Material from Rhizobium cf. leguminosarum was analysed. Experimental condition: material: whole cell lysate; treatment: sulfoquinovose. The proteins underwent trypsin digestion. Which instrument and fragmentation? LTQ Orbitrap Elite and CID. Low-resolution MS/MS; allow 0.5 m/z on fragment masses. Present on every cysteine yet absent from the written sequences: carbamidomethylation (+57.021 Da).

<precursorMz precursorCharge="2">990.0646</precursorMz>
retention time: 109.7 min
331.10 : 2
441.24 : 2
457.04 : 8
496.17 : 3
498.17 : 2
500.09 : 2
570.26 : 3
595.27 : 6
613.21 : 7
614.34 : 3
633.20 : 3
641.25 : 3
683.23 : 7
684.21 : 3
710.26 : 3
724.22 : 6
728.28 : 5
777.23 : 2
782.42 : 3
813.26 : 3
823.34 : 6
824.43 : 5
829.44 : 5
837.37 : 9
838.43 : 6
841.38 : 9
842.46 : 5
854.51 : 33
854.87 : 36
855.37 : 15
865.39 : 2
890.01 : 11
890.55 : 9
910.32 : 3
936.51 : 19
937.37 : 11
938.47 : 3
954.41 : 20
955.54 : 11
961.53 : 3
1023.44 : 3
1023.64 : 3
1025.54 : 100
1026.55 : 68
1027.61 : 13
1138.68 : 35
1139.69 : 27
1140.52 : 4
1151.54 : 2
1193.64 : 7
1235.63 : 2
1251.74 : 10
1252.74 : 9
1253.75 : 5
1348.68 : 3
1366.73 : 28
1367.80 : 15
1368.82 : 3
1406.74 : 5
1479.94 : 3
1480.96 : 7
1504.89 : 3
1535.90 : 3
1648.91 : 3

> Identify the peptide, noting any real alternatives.
1. VTAPMIDILPVGDAAAIIAK (prob. 99%)

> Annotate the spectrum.
331.10  y3
498.17  y5-NH3
500.09  b5
595.27  b6-H2O
613.21  b6
614.34  b6 iso1
710.26  b7-H2O
728.28  b7
823.34  b8-H2O
829.44  y9
841.38  b8
842.46  b8 iso1
854.87  y17++
890.01  y18++
936.51  b9-H2O
937.37  b9-H2O iso1
954.41  b9
955.54  b9 iso1
1025.54  y11
1026.55  y11 iso1
1138.68  y12
1139.69  y12 iso1
1251.74  y13
1252.74  y13 iso1
1348.68  y14-H2O
1366.73  y14
1367.80  y14 iso1
1479.94  y15
1535.90  b16
1648.91  b17

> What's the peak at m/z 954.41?
m/z 954.41 is due to b9, that is, the first 9 residues (VTAPMIDIL), charge 1+.

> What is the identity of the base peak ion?
m/z 1025.54 is due to y11, that is, the last 11 residues (PVGDAAAIIAK), charge 1+.